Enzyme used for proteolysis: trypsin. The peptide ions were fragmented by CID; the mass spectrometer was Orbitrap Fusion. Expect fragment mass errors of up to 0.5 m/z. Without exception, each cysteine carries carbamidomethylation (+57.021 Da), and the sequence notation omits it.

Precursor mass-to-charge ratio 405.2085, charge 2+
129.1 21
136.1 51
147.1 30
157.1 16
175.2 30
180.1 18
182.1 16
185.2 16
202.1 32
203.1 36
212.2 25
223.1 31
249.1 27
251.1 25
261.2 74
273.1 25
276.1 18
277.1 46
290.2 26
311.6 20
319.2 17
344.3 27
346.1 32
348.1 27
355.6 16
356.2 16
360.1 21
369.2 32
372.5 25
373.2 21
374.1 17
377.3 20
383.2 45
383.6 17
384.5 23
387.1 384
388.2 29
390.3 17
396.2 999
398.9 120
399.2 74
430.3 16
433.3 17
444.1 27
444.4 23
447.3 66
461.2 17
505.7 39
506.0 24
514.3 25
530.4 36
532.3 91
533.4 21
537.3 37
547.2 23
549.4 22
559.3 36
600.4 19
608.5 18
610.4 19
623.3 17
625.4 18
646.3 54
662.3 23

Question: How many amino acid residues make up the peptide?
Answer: Residues: 7.

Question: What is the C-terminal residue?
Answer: Residue: lysine (K).

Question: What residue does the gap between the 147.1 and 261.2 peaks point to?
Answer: The gap comes to 114.1. The residue that fits is asparagine (N), residue mass 114.0.

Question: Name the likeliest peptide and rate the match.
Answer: QAYSVNK (confidence 0.98)

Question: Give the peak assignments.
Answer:
129.1 y(1)-H2O
136.1 imm Y
147.1 y(1)
261.2 y(2)
346.1 b(3)-NH3
360.1 y(3)
396.2 prec-H2O++
447.3 y(4)
532.3 b(5)-NH3
533.4 b(5)-NH3 isotope
549.4 b(5)
646.3 b(6)-NH3

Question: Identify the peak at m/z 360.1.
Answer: m/z 360.1 = y(3); the last 3 residues (VNK), charge 1+.

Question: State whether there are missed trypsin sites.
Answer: None.

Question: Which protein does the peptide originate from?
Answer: Large ribosomal subunit protein uL4 C-terminal domain-containing protein (AB1Y20_014226, A0AB34IED7), residues 47 to 53.

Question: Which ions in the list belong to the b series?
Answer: b5.